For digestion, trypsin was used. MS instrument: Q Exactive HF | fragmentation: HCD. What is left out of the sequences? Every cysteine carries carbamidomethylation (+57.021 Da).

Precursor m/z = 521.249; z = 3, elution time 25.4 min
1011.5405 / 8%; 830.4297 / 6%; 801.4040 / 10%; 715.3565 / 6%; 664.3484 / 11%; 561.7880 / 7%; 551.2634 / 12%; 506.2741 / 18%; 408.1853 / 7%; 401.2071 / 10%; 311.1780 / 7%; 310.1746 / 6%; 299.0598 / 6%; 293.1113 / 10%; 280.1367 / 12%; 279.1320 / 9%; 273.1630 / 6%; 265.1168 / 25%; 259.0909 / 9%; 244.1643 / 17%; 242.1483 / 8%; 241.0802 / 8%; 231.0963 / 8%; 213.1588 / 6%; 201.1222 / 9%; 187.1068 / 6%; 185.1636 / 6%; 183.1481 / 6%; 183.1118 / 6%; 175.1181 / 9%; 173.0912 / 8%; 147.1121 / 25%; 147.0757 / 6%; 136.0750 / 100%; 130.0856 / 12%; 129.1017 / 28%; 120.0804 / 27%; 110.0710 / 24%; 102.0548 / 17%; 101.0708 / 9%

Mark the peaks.
y1 +K = 147.1121, y5 = 551.2634, y6 +I = 664.3484, y7 +H = 801.4040, y7^2 = 401.2071, y9 +PL = 1011.5405, y9^2 = 506.2741, b2 +YE = 293.1113, y1-H2O = 129.1017, y1-NH3 = 130.0856, y10-H2O^2 = 561.7880, a2 = 265.1168, int IS-H2O = 183.1118, int IS = 201.1222, int TE = 231.0963, int EE-H2O = 241.0802, int EE = 259.0909, immonium E = 102.0548, immonium H = 110.0710, immonium Y = 136.0750

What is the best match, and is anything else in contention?
YEEEPLHISSTEK [almost certain]

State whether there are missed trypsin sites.
None.

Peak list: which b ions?
b2.